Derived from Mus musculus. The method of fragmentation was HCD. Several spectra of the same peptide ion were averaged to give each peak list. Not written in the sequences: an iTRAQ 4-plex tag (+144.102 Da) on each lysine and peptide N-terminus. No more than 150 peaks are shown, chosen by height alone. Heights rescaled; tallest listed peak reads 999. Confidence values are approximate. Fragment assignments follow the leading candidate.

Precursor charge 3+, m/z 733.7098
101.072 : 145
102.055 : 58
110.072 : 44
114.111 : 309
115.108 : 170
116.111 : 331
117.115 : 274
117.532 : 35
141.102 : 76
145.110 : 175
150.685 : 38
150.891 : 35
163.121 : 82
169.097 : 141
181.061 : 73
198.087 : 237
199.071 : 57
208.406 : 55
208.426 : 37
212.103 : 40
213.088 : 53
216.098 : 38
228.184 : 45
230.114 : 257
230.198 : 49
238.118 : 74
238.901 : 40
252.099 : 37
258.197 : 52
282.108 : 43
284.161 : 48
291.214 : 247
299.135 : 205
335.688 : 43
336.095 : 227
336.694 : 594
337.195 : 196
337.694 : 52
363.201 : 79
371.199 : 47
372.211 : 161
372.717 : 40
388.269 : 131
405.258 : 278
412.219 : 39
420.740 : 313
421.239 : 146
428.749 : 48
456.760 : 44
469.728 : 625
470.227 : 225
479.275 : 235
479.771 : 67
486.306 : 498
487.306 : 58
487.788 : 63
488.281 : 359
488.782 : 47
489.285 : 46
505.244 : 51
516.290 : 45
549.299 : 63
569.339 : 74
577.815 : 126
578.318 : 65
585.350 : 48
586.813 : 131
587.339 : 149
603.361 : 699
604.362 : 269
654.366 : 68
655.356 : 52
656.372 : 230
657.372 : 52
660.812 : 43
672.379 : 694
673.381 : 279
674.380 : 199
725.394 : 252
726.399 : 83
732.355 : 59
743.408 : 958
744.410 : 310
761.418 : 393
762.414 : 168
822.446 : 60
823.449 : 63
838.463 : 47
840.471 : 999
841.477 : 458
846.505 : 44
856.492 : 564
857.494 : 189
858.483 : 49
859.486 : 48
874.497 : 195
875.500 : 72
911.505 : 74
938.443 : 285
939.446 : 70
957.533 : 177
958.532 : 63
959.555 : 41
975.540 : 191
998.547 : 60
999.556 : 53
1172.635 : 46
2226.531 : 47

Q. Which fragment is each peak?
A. 840.471 y7-98 | 743.408 b6-18 | 603.361 y4 | 672.379 y5-98 | 469.728 y7^2 | 336.694 y5-98^2 | 856.492 b7-18 | 486.306 b3 | 841.477 y7-98 M+1 | 761.418 b6 | 116.111 tag reporter | 420.740 y7-98^2 | 744.410 b6-18 M+1 | 114.111 tag reporter | 938.443 y7 | 673.381 y5-98 M+1 | 405.258 y2 | 117.115 tag reporter | 604.362 y4 M+1 | 230.114 internal-TQ | 291.214 y1 | 198.087 internal-QS-18 | 656.372 b5-18 | 336.095 internal-PAS(ph) | 470.227 y7^2 M+1 | 674.380 y5-98 M+2 | 337.195 y5-98^2 M+1 | 874.497 b7 | 975.540 b8 | 857.494 b7-18 M+1 | 957.533 b8-18 | 145.110 cleaved tag | 115.108 tag reporter | 762.414 b6 M+1 | 372.211 y6-98^2 | 587.339 b4 | 421.239 y7-98^2 M+1 | 101.072 Q immonium | 169.097 internal-AP | 141.102 internal-AP-28 | 569.339 b4-18 | 911.505 y8-98 | 875.500 b7 M+1 | 939.446 y7 M+1 | 958.532 b8-18 M+1 | 998.547 y9-98 | 487.306 b3 M+1 | 999.556 y9-98 M+1 | 258.197 b1 | 337.694 y5-98^2 M+2 | 657.372 b5-18 M+1 | 505.244 y8^2 | 230.198 a1 | 858.483 b7-18 M+2 | 585.350 y4-18 | 859.486 b7-18 M+3 | 1172.635 b10-18 | 846.505 a7 | 212.103 internal-TQ-18 | 372.717 y6-98^2 M+1 | 216.098 internal-QS

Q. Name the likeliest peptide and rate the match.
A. ILDTSSLTQSAPAS(ph)PTNK (99%)

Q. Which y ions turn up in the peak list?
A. y1, y2, y4, y7 and y8.

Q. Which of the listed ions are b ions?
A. b1, b3, b4, b6, b7 and b8.

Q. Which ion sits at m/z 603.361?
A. m/z 603.361 is assigned as y4, that is, the last 4 residues (PTNK), charge 1+.